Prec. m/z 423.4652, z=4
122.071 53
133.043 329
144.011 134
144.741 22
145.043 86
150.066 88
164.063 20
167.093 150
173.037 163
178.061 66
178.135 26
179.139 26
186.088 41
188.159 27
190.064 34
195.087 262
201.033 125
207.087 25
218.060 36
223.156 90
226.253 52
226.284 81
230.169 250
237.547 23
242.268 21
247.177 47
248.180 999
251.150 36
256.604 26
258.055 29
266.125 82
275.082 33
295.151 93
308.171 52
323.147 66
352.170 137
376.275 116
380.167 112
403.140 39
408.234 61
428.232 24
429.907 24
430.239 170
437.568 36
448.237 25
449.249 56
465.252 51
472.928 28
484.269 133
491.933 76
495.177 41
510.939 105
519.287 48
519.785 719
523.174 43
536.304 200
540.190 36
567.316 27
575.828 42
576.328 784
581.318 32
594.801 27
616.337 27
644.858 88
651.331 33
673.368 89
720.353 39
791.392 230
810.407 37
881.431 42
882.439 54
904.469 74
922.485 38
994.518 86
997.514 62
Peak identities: 376.275 -> y1+; 536.304 -> y2+; 651.331 -> y3+; 922.485 -> y6+; 882.439 -> b7+; 720.353 -> y4-H2O+; 791.392 -> y5-H2O+; 904.469 -> y6-H2O+; 133.043 -> C(cam) immonium; 230.169 -> whole tag
Interpretation: (tmt)-C(cam)GGAGHIASDC(cam)K(tmt) 90%
Modified residues: a TMT 6/10/11-plex tag on the N-terminus, carbamidomethylation on C1, carbamidomethylation on C11 and a TMT 6/10/11-plex tag on K12; Chemical formula: C63[13C]8H117N19[15N]2O22S2; Theoretical neutral mass: 1689.8333 Da; Intensity explained: 17%; Bonds covered: 5 of 11; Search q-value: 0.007; Organism: Homo sapiens; Order not fixed by the main ion series: C1-H6, A8-S9

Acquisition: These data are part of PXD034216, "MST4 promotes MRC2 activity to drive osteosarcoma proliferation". The sample was prepared from Homo sapiens. Sample conditions: strain: SaOS-2; material: osteosarcoma cells; tmt mix: MST4 overexpression and empty vector control, three replicates each. Proteolytic enzyme: trypsin. Spectra were acquired by HCD fragmentation; the instrument was Orbitrap Fusion.